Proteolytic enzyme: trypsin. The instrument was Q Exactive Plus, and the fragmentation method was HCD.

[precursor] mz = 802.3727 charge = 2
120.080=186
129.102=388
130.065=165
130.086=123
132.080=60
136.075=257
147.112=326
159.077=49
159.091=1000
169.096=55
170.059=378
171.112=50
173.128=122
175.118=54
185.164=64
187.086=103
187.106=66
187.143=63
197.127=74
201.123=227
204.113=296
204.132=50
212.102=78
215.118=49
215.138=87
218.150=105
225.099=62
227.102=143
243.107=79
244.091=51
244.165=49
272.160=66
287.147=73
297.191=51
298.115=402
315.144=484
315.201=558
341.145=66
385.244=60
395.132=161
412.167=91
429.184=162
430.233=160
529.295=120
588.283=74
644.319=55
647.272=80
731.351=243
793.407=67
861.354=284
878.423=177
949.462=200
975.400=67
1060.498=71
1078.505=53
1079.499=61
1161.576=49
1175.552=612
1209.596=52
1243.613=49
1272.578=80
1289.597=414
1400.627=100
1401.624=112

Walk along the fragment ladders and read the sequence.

In neutral form, the 2+ precursor at m/z 802.3727 has a mass of 1602.731 Da.

y ladder from the C-terminus, baseline water + proton = 19.018:
y1 147.112: +128.094 = K
y2 218.150: +71.038 = A
y3 315.201: +97.051 = P
y4 430.233: +115.032 = D
y5 529.295: +99.062 = V
y6 644.319: +115.024 = D
y7 731.351: +87.032 = S
y8 878.423: +147.072 = F
y9 949.462: +71.039 = A
y10 1078.505: +129.043 = E
y11 1175.552: +97.047 = P
y12 1289.597: +114.045 = N
MH+ exceeds the last y ion by 314.14, corresponding to a gap that may be Q + W (this step gives no order)

Beginning at a proton (1.007), read the b ions from the N-terminus:
b2 315.144: +314.137 = a gap that may be Q + W (this step gives no order)
b3 429.184: +114.040 = N

So far the sequence reads <314.137>NPEAFSDVDPAK, with masses in place of the unread parts.

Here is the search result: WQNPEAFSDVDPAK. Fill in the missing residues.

WQ weighs 314.138, for the gap of 314.137.
The whole peptide comes to 1602.731 Da, against 1602.731 measured.

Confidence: 99%
Marked peaks:
120.080  imm F
129.102  y(1)-H2O+
130.086  y(1)-NH3+
147.112  y(1)+
159.091  imm W
169.096  int(PA)
201.123  y(2)-NH3+
212.102  int(NP)
218.150  y(2)+
227.102  int(PE)
243.107  int(QN)
287.147  a(2)+
297.191  y(3)-H2O+
298.115  b(2)-NH3+
315.144  b(2)+
315.201  y(3)+
341.145  int(NPE)
412.167  b(3)-NH3+
429.184  b(3)+
430.233  y(4)+
529.295  y(5)+
588.283  y(11)++
644.319  y(6)+
731.351  y(7)+
878.423  y(8)+
949.462  y(9)+
1060.498  y(10)-H2O+
1078.505  y(10)+
1079.499  y(10)+ isotope
1175.552  y(11)+
1272.578  y(12)-NH3+
1289.597  y(12)+
1400.627  y(13)-NH3+
1401.624  y(13)-NH3+ isotope